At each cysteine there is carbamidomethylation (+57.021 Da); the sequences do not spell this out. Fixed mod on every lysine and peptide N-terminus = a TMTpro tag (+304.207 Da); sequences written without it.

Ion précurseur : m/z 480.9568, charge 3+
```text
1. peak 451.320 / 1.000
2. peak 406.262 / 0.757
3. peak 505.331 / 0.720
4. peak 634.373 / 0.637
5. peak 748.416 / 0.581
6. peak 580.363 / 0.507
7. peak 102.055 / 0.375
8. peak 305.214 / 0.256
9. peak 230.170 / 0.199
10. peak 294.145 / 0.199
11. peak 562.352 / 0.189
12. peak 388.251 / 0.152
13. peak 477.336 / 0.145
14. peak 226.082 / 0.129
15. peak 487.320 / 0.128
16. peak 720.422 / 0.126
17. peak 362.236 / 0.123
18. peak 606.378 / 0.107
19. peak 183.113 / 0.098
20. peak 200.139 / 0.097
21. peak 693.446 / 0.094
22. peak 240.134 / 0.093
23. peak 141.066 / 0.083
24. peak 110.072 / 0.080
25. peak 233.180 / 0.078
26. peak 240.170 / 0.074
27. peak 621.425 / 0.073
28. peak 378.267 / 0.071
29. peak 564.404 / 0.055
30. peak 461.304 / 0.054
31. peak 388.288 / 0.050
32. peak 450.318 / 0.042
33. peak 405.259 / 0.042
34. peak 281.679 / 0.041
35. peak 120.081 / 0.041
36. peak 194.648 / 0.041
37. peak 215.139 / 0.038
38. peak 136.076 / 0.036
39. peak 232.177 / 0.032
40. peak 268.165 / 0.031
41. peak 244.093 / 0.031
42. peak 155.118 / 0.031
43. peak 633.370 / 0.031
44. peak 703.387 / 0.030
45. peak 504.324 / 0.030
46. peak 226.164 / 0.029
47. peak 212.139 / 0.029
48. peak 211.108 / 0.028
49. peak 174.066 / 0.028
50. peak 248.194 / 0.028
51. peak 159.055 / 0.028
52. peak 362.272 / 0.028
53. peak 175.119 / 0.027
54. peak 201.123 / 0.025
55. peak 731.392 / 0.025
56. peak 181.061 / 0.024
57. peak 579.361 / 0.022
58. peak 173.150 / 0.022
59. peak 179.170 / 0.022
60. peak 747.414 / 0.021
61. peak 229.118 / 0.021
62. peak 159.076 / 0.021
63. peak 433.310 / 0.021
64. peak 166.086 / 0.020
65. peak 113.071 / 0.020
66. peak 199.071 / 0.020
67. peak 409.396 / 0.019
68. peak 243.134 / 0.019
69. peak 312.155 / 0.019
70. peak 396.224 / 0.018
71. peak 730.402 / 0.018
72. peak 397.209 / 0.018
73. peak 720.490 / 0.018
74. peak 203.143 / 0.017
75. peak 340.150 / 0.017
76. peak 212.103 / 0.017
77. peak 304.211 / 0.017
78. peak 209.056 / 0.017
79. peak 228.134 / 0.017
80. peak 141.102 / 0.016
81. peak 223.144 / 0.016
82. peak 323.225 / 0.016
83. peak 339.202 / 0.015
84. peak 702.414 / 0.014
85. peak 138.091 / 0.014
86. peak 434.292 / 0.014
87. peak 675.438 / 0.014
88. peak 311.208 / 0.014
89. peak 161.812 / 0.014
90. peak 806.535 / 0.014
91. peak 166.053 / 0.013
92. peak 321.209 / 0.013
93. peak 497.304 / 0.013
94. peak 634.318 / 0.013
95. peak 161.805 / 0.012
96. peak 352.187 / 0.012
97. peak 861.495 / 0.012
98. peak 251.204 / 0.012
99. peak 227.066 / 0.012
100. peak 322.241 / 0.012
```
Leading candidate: TVENLEK
Chance of being right: 98%
Precursor error: +0.3 ppm; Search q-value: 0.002; Order taken from the database: none
Peak labels: 102.055 [E immonium] | 200.139 [internal NL-CO] | 201.123 [internal VE-CO] | 211.108 [internal VE-H2O] | 215.139 [internal LE-CO] | 226.082 [internal EN-H2O] | 226.164 [y1^2] | 228.134 [internal NL] | 229.118 [internal VE] | 243.134 [internal LE] | 244.093 [internal EN] | 281.679 [y2-H2O^2] | 305.214 [intact tag] | 378.267 [a1] | 406.262 [b1] | 433.310 [y1-H2O] | 434.292 [y1-NH3] | 451.320 [y1] | 477.336 [a2] | 487.320 [b2-H2O] | 505.331 [b2] | 562.352 [y2-H2O] | 580.363 [y2] | 606.378 [a3] | 634.373 [b3] | 675.438 [y3-H2O] | 693.446 [y3] | 720.422 [a4] | 730.402 [b4-H2O] | 731.392 [b4-NH3] | 748.416 [b4] | 861.495 [b5]

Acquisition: Origin (species): Homo sapiens. Recorded for this sample: strain: PC3; fraction: 8. For digestion, trypsin was used. Run on Q Exactive, fragmented with HCD.